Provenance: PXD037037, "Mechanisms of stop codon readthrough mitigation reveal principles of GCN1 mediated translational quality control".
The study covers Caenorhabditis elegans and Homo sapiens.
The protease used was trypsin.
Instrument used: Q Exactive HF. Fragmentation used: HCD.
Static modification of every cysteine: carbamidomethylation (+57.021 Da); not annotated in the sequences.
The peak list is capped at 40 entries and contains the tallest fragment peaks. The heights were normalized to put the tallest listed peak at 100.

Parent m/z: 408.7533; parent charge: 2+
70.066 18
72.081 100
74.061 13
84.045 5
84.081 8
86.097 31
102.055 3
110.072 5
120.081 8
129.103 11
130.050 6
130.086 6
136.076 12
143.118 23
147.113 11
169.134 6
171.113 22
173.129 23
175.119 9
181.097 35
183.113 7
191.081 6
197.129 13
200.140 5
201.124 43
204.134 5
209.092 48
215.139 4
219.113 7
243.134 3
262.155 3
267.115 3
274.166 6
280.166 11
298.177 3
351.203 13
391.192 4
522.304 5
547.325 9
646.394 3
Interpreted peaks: {"Imm-P": 70.066, "Imm-V": 72.081, "Imm-K-NH3": 84.081, "Imm-F": 120.081, "y1-H2O": 129.103, "y1-NH3": 130.086, "a2": 143.118, "y1": 147.113, "internal VP-CO": 169.134, "b2": 171.113, "internal VP": 197.129, "y2": 204.134, "y5^2": 274.166, "y3": 351.203, "y5": 547.325, "y6": 646.394}
Candidates, best first:
* AVVPVFGK 0.99
Calculated monoisotopic mass: 815.4905 Da; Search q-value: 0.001; Protein match: Zygote defective protein 9 (zyg-9, G5EEM5); Measured neutral mass: 815.492 Da